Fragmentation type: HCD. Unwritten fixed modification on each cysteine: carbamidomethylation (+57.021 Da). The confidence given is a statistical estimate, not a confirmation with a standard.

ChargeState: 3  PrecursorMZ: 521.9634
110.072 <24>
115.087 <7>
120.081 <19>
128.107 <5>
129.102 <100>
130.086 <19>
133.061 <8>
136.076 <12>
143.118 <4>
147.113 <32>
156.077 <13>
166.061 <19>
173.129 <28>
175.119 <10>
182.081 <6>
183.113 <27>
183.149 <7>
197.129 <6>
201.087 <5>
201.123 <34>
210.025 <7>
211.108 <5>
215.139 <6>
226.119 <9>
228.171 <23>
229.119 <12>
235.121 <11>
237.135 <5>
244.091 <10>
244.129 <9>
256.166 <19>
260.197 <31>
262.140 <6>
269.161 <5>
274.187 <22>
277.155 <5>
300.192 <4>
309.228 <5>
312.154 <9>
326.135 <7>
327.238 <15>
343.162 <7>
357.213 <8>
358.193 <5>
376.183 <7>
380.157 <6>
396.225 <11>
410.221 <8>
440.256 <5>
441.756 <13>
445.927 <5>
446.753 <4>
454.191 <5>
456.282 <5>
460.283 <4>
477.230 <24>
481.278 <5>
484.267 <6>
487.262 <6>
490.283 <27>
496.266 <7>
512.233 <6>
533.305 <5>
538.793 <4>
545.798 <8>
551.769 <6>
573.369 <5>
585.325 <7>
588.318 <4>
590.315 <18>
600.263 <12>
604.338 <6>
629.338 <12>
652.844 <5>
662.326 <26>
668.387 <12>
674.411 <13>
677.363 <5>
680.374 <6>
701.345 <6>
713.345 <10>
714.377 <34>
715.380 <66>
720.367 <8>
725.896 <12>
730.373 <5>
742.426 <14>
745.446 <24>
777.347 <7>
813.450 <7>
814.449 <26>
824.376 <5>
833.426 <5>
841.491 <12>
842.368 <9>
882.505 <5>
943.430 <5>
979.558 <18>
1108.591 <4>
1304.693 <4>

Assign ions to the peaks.
110.07 -> H immonium, 129.10 -> y1-H2O, 130.09 -> y1-NH3, 147.11 -> y1, 201.12 -> a2, 211.11 -> b2-H2O, 229.12 -> b2, 260.20 -> y2, 357.21 -> b3, 410.22 -> b7^2+, 441.76 -> y8^2+, 445.93 -> y12^3+, 456.28 -> b4, 481.28 -> y9-H2O^2+, 484.27 -> y13^3+, 487.26 -> b9-H2O^2+, 490.28 -> y9^2+, 496.27 -> b9^2+, 545.80 -> y10-H2O^2+, 585.33 -> b5, 604.34 -> y11^2+, 652.84 -> b12^2+, 668.39 -> y12^2+, 674.41 -> y6, 725.90 -> y13^2+, 745.45 -> y7, 882.51 -> y8, 979.56 -> y9, 1108.59 -> y10, 1304.69 -> b12

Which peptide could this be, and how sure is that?
LDKVEPHATIAEIK - near certain